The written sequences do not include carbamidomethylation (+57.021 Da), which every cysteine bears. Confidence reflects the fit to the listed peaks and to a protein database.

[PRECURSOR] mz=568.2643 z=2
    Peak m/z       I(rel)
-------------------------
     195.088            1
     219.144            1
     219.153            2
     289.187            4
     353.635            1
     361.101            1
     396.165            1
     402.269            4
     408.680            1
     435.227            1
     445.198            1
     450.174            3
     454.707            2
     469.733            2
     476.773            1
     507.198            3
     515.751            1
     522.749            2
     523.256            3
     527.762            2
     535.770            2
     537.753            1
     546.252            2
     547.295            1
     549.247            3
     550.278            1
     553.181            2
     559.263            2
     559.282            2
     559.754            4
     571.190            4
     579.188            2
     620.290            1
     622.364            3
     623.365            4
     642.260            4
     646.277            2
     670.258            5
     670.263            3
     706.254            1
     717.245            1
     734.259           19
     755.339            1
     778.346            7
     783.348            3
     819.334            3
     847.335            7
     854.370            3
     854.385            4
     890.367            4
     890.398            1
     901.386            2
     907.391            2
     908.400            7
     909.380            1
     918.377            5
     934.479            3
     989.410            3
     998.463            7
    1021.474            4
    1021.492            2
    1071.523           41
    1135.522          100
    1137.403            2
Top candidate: HGGM[Oxidation]DGYIAAK
Certainty: firm
PTMs: oxidation on M4
Chemical formula: C48H74N14O16S
Monoisotopic mass: 1134.5128 Da
Bonds covered: 8 of 10
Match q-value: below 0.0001
Protein: UDP-N-acetylmuramoylalanine--D-glutamate ligase (murD, B8H096)
Location: 200-210
Measured neutral mass: 1134.514 Da
Stretches of unproven order: G3-D5
Matched peaks:
195.09	b2
289.19	y3
402.27	y4
450.17	b5-CH4SO
507.20	b6-CH4SO
553.18	b6-H2O
559.26	p-H2O 2+
559.75	p-NH3 2+
571.19	b6
622.36	y6
670.26	b7-CH4SO
734.26	b7
847.34	b8
918.38	b9
989.41	b10
998.46	y10
1135.52	p

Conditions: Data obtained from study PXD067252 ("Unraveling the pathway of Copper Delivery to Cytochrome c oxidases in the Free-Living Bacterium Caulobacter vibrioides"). The sample material stems from Caulobacter vibrioides NA1000. Experimental condition: strain: NA1000; material: whole cells. The proteins were cleaved with trypsin. The peptides were measured on timsTOF Pro.